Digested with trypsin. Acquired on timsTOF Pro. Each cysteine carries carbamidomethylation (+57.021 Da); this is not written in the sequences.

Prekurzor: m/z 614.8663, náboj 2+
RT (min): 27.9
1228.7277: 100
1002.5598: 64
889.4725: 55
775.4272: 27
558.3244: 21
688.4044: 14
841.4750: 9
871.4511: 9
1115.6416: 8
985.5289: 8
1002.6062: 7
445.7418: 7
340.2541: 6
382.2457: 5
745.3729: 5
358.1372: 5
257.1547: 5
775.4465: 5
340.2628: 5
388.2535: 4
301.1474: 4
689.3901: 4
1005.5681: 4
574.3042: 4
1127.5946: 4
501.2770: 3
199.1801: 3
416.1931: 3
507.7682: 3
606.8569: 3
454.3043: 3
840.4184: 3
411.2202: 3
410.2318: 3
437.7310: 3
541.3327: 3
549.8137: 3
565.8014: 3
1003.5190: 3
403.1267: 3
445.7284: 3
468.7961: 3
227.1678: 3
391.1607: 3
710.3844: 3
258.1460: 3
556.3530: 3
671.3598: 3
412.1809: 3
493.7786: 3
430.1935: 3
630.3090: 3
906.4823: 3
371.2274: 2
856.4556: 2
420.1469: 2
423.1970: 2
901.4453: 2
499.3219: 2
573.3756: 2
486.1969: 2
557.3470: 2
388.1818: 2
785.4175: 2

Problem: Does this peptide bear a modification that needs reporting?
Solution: None.

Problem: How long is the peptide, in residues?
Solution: The peptide is 11 residues long.

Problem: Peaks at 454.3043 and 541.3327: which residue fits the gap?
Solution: They sit 87.0284 apart, and that matches serine (S) (residue mass 87.0320).

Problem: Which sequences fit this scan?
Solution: ILLNSDGKIQK
Estimated probability: 99%

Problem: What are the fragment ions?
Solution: 199.1801 [a2], 258.1460 [y2-NH3], 340.2628 [b3], 371.2274 [y3-NH3], 388.1818 [SDGK internal], 388.2535 [y3], 430.1935 [LNSD internal], 454.3043 [b4], 499.3219 [y4-NH3], 541.3327 [b5], 549.8137 [y10-NH3++], 556.3530 [y5-NH3], 558.3244 [y10++], 573.3756 [y5], 671.3598 [y6-NH3], 688.4044 [y6], 775.4272 [y7], 841.4750 [b8], 871.4511 [y8-H2O], 889.4725 [y8], 985.5289 [y9-NH3], 1002.5598 [y9], 1115.6416 [y10], 1228.7277 [prec]